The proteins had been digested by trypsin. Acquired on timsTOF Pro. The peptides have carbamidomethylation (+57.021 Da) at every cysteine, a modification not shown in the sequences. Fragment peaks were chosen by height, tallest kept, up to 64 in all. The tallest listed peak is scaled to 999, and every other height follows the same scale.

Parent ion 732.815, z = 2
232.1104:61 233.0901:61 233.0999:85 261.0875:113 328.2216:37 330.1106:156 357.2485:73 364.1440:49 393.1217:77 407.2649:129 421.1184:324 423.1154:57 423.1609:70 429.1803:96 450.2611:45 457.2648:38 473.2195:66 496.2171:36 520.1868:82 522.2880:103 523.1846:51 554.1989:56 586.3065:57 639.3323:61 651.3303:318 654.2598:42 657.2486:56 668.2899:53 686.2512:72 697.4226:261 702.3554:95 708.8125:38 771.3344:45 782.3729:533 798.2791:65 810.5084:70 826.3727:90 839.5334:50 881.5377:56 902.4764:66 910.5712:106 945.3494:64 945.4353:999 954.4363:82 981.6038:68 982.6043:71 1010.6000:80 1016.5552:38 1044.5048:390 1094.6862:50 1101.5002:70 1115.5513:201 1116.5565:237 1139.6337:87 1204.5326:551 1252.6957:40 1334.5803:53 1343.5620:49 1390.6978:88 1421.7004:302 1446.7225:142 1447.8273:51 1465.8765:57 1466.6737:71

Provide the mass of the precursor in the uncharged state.
1463.615 Da, from (m/z − 1.00728) × 2.

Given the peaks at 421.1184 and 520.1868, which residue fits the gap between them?
Between the peaks lies a gap of 99.0684, matching valine (V), for which the residue mass is 99.0684.

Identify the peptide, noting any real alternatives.
MECVYMEDFLK
How sure: firm, 99%
Could also be: none close

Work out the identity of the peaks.
- 261.0875: b2
- 393.1217: a3
- 407.2649: y3
- 421.1184: b3
- 473.2195: y7(2+)
- 520.1868: b4
- 522.2880: y4
- 523.1846: int MEDF
- 651.3303: y5
- 782.3729: y6
- 945.4353: y7
- 1044.5048: y8
- 1204.5326: y9

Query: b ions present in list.
b2, b3 and b4.

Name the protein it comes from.
Apolipoprotein M (A0A8C1V5P4, Cyprinus carpio), residues 167 to 177 (shared; other genes: 5).